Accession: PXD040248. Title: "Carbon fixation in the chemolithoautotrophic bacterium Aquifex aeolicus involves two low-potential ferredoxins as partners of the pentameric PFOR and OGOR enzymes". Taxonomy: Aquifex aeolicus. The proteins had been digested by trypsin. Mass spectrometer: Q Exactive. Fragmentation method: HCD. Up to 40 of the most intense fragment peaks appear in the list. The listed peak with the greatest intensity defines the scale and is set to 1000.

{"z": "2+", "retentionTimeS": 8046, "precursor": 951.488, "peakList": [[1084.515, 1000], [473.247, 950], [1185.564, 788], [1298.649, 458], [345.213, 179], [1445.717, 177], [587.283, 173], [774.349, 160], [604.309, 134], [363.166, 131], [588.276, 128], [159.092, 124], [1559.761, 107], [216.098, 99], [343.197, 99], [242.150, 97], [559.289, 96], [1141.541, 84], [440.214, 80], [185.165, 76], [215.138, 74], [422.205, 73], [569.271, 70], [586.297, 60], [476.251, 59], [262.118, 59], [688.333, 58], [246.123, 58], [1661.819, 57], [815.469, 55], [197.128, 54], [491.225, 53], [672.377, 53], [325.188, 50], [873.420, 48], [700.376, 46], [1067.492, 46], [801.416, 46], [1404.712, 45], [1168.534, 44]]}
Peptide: GAITNFITPNVWDPNSR (good)
Calculated monoisotopic mass: 1900.9432 Da
Matched intensity: 84%
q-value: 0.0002
Peak labels: 473.247 -> y(4) | 588.276 -> y(5) | 774.349 -> y(6) | 873.420 -> y(7) | 1084.515 -> y(9) | 1185.564 -> y(10) | 1298.649 -> y(11) | 1445.717 -> y(12) | 1559.761 -> y(13) | 242.150 -> b(3) | 343.197 -> b(4) | 604.309 -> b(6) | 1067.492 -> y(9)-17 | 1168.534 -> y(10)-17 | 325.188 -> b(4)-18 | 440.214 -> b(5)-17 | 586.297 -> b(6)-18 | 587.283 -> b(6)-17 | 801.416 -> b(8)-17 | 197.128 -> int IT-18 | 215.138 -> int IT | 216.098 -> int TN | 262.118 -> int NF | 363.166 -> int TNF | 476.251 -> int ITNF | 159.092 -> Imm-W